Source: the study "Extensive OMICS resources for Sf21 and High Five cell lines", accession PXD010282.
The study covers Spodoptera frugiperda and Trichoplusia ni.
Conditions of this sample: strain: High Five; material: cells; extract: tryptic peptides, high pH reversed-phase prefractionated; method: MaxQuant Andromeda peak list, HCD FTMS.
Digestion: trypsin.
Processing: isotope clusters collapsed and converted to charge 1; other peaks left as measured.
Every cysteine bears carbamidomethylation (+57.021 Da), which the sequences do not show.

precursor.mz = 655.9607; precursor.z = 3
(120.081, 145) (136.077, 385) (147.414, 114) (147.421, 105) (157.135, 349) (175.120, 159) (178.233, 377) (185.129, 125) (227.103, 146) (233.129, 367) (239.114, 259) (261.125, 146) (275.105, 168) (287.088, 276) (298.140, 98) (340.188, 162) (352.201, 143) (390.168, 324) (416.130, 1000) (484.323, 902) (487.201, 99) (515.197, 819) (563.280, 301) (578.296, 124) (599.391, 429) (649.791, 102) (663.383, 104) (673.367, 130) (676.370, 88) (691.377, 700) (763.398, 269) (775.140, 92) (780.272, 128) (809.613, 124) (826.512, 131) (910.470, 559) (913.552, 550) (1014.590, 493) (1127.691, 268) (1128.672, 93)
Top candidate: CVSSACDYLFSIDSVSR [good, 90%]
Chemical formula: C82H128N22O30S2
Calculated monoisotopic mass: 1964.8608 Da
Precursor error: -0.3 ppm
Cleavages seen: 6 of 16
From protein: procollagen-lysine 5-dioxygenase (LOC113495745, A0A7E5VQ53)
Organism: Trichoplusia ni
Measured neutral mass: 1964.860 Da
What each peak is: 120.081 is Imm-F; 136.077 is Imm-Y; 175.120 is y1; 487.201 is b5-18; 563.280 is y5; 676.370 is y6; 763.398 is y7; 780.272 is b7; 910.470 is y8